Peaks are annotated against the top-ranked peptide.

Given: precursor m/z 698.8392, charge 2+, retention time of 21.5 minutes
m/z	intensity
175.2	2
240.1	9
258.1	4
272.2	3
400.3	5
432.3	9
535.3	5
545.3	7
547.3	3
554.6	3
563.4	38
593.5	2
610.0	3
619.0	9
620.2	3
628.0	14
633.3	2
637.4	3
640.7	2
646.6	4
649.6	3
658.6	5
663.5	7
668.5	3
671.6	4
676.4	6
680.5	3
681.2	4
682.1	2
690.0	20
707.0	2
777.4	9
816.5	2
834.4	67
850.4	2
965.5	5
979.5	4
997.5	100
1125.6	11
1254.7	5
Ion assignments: y1 at 175.2, y4 at 432.3, y5 at 547.3, y6 at 676.4, y7 at 777.4, y8 at 834.4, y9 at 997.5, y10 at 1125.6, y11 at 1254.7, y11(2+) at 628.0, y12(2+) at 663.5, b3 at 272.2, b4 at 400.3, b8 at 850.4, b9 at 965.5, y8-H2O at 816.5, y9-H2O at 979.5, y11-H2O(2+) at 619.0, b5-H2O at 545.3, a5 at 535.3, y10(2+) or b5 at 563.4, prec-H2O(2+) at 690.0
Potential peptides:
  AAEKYGTEDASVR (confident, 99%)
PTMs: none
Backbone bonds with an ion: 10 of 12
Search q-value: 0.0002
Precursor neutral mass: 1395.664 Da

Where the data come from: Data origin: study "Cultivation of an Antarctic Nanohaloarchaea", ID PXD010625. The sample: run type: fraction series; organism: Candidatus Nanohaloarchaeum antarcticus with Halorubrum lacusprofundi (enrichment co-culture); material: cells (whole cell protein extract); extract: SDS-PAGE gel slice, in-gel trypsin digest; fraction: gel slice 52-95 kDa. Proteins were subjected to digestion with trypsin. The mass spectrometer was Orbitrap Fusion Lumos. MS2 resolution: low (0.5 m/z tolerance).